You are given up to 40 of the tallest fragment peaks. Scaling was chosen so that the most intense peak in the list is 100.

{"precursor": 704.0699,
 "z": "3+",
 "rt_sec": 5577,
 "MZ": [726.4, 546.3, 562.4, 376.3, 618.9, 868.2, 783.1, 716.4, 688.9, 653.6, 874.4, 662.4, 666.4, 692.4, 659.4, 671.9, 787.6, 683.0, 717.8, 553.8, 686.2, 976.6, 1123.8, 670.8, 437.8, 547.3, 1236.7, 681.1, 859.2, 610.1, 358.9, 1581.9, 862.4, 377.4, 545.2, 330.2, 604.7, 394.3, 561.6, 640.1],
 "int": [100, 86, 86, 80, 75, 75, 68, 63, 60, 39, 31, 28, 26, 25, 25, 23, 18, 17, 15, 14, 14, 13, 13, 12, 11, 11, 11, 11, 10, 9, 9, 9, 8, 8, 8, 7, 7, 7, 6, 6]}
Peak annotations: 376.3 y1; 546.3 y2; 659.4 y3; 716.4 y4; 358.9 y4²⁺; 787.6 y5; 394.3 y5²⁺; 874.4 y6; 437.8 y6²⁺; 666.4 b4; 862.4 b6; 976.6 b7; 1123.8 b8; 562.4 b8²⁺; 1236.7 b9; 618.9 b9²⁺; 662.4 b10²⁺; 726.4 b12²⁺; 783.1 b13²⁺; 868.2 b14²⁺; 610.1 b9-H2O²⁺; 653.6 b10-H2O²⁺; 688.9 b11-H2O²⁺; 859.2 b14-H2O²⁺; 553.8 b8-H2O²⁺ or b8-NH3²⁺; 377.4 y1 M+1; 547.3 y2 M+1
Proposed peptides:
- [+229.1629]-DYSAPVNFISAGLK[+42.0106]K[+229.1629] (very high)
Formula: C92[13C]8H158N20[15N]2O27
Calculated monoisotopic mass: 2109.1876 Da
Error: +0.1 ppm
Share of listed intensity explained: 86%
Cleavages seen: 10 of 14
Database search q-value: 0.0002
Protein's organism: Homo sapiens
Observed mass: 2109.188 Da

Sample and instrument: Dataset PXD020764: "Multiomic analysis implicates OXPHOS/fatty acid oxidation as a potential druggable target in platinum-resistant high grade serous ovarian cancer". Sample organism: Homo sapiens. Conditions of this sample: material: cells; health: high grade serous ovarian cancer; extract: acetyl-lysine peptide enrichment (acetylome); multiplexed conditions: cell line pairs (platinum-sensitive and resistant), carboplatin 8 h, 24 h or vehicle, plus bridge channel. Cleavage enzyme: trypsin. The instrument in this experiment was Orbitrap Fusion; ions were fragmented by CID. Fragment m/z values are accurate only to about 0.5.